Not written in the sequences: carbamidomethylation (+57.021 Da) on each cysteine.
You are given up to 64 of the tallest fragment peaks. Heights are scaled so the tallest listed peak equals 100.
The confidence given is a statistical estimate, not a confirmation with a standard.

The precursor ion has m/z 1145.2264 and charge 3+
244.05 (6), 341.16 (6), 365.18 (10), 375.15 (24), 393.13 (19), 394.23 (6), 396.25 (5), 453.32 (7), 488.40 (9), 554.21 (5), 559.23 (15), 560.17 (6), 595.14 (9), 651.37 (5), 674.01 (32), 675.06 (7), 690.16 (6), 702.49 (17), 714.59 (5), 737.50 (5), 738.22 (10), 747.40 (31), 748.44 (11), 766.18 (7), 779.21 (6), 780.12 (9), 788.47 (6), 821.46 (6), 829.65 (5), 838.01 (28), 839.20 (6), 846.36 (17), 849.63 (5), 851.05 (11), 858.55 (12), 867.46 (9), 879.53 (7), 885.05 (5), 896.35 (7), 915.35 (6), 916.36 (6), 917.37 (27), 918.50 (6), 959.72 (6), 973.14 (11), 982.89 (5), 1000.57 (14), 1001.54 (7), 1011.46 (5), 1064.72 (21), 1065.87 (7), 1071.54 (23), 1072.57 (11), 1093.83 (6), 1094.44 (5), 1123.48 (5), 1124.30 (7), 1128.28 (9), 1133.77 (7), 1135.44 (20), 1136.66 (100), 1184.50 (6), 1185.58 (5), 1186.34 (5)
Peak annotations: 375.15 [y3], 488.40 [y4], 559.23 [y5], 747.40 [y7], 846.36 [y8], 917.37 [y9], 1135.44 [y11], 851.05 [y17 2+], 879.53 [y18 2+], 393.13 [b4], 766.18 [b7], 595.14 [b12 2+], 702.49 [b14 2+], 788.47 [b16 2+], 867.46 [b18 2+], 858.55 [b18-H2O 2+], 365.18 [a4 or y7-H2O 2+], 738.22 [a7 or b15 2+], 394.23 [b4 isotope], 560.17 [y5 isotope], 748.44 [y7 isotope], 918.50 [y9 isotope]
Suggested sequence: TPGHPEFGHTAGVDATTGPLGQGIAM[+15.9949]AVGMAIAER, high
Modifications: oxidation on M26
Monoisotopic mass: 3432.6555 Da
Precursor error: +0.6 ppm
Share of listed intensity explained: 39%
Backbone bonds with an ion: 14 of 34
Protein: Transketolase (tkt, P45694)
Position in protein: 98-132
Precursor neutral mass: 3432.657 Da
Order not fixed by the main ion series: T1-H4, P5-F7, G8-G12, V13-D14, A15-T16, P19-I24, A25-M26, G29-M30, A33-R35

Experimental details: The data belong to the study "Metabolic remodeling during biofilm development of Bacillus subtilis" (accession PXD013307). The sample is from Bacillus subtilis subsp. subtilis NCIB 3610 = ATCC 6051 = DSM 10. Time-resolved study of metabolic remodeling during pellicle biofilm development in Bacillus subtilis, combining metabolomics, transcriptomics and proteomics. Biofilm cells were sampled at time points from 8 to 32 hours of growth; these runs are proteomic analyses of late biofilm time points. Experimental condition: strain: NCIB 3610; material: pellicle biofilm cells; time: 28 h. Cleaved with trypsin. Fragmentation used: HCD. The fragment scans are low resolution (about ±0.5 m/z).